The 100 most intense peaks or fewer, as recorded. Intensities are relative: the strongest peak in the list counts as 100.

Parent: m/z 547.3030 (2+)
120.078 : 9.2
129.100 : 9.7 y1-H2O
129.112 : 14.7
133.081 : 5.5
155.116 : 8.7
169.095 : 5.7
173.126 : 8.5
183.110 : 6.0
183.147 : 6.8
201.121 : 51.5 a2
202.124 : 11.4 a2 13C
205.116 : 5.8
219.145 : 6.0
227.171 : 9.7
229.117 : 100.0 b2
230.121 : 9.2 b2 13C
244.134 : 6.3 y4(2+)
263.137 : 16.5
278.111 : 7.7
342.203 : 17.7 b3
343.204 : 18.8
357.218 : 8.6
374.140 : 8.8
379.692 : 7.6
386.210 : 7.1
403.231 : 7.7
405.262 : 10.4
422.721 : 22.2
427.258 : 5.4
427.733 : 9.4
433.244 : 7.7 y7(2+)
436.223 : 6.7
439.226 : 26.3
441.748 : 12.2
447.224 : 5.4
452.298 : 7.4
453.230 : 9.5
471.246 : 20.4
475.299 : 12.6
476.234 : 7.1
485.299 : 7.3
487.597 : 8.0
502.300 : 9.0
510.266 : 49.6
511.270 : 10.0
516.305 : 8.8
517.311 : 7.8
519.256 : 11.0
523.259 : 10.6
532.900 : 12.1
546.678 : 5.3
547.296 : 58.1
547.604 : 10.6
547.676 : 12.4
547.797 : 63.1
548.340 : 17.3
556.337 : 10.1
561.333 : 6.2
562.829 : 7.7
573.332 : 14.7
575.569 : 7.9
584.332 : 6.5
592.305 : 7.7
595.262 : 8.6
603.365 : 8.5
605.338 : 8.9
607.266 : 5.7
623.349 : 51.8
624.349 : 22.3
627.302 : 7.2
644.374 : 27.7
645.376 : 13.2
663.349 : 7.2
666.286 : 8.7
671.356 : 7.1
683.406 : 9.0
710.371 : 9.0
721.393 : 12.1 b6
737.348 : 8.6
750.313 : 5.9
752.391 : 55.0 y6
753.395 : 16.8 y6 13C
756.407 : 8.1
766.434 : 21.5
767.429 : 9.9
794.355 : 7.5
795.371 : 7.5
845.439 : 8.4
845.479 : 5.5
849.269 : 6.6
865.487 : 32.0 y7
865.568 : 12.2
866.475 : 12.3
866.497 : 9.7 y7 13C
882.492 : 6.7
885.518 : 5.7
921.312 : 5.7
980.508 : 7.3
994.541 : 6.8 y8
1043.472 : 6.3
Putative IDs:
1) VELHKNPEK, probable, 90%
PTMs: none; Chemical formula: C48H80N14O15; Calculated monoisotopic mass: 1092.5928 Da; Mass error: -1.2 ppm; Intensity explained: 25%; Protein match: KIF-binding protein (KIFBP, Q96EK5); Species: Homo sapiens; Observed mass: 1092.591 Da

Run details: Source species: Homo sapiens. Conditions of this sample: strain: HepaRG; material: differentiated HepaRG cells; genotype: vector control. The proteins had been digested by trypsin. The spectra were recorded on 6550 iFunnel Q-TOF LC/MS.